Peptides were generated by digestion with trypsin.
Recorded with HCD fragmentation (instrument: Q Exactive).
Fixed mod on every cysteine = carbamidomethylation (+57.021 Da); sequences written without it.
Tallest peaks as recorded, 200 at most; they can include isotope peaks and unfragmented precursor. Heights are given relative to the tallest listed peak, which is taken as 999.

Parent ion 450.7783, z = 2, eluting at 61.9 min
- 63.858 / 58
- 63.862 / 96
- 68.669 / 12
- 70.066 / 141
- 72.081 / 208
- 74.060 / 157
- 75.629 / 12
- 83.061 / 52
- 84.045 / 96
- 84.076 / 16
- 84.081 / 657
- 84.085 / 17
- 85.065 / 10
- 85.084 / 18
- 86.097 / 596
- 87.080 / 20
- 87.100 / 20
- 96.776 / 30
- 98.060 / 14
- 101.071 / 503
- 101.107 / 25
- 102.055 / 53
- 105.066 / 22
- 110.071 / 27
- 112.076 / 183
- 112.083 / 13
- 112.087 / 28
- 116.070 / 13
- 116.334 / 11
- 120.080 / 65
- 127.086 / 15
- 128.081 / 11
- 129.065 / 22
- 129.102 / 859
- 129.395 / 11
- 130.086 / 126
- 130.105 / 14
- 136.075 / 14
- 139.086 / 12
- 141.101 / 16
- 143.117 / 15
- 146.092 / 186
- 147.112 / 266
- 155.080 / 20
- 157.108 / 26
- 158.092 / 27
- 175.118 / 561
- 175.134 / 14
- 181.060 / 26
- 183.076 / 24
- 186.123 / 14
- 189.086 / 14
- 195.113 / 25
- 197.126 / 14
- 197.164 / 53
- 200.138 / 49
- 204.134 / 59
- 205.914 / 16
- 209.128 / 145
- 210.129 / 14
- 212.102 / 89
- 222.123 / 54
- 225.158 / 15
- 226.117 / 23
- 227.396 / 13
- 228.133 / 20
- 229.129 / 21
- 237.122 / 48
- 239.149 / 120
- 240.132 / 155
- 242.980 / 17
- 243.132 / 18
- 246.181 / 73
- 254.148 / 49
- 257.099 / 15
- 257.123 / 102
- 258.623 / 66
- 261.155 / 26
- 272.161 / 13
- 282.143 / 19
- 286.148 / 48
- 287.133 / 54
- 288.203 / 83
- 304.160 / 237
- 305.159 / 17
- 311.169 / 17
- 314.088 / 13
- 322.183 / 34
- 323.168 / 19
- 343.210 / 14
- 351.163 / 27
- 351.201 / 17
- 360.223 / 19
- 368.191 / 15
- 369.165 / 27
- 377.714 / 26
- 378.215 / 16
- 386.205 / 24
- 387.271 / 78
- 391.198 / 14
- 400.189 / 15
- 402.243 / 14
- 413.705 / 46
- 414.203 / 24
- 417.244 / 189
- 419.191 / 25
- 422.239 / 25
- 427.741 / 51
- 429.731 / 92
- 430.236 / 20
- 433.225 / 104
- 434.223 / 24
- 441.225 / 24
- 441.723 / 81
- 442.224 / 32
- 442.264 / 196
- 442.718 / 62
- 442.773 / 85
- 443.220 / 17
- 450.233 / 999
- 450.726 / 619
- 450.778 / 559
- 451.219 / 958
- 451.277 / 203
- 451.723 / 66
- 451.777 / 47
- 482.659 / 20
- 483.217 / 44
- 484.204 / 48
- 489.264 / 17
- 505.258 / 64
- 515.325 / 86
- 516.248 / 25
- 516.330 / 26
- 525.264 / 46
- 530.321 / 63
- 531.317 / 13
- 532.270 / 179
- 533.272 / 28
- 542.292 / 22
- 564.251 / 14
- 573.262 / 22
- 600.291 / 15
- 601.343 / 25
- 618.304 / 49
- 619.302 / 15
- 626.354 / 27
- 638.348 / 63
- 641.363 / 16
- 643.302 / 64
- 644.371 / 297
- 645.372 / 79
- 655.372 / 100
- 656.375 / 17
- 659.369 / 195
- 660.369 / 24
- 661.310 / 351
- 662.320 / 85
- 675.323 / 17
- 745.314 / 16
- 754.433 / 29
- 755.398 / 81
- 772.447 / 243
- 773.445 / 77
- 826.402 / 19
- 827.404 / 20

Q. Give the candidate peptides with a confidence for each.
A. KLEGNIVK
P(correct): 0.99

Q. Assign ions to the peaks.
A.
imm(V)	72.081
imm(E-H2O)	84.045
imm(K-NH3)	84.081
imm(K-NH3) isotope	85.084
imm(L/I)	86.097
imm(L/I) isotope	87.100
a1	101.107
imm(E)	102.055
y1-H2O	129.102
y1-NH3	130.086
y1-H2O isotope	130.105
y1	147.112
b2-NH3	225.158
y2	246.181
precursor-NH3 2+	442.264
precursor 2+	450.778
precursor 2+ isotope	451.277
precursor 2+ 2nd isotope	451.777
b5-NH3	525.264
y5	530.321
b5	542.292
b6-NH3	638.348
y6-H2O	641.363
b6	655.372
b6 isotope	656.375
y6	659.369
y6 isotope	660.369
b7	754.433
y7	772.447
y7 isotope	773.445

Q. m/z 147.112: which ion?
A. The peak at m/z 147.112 belongs to y1, i.e. the last residue (K), charge 1+.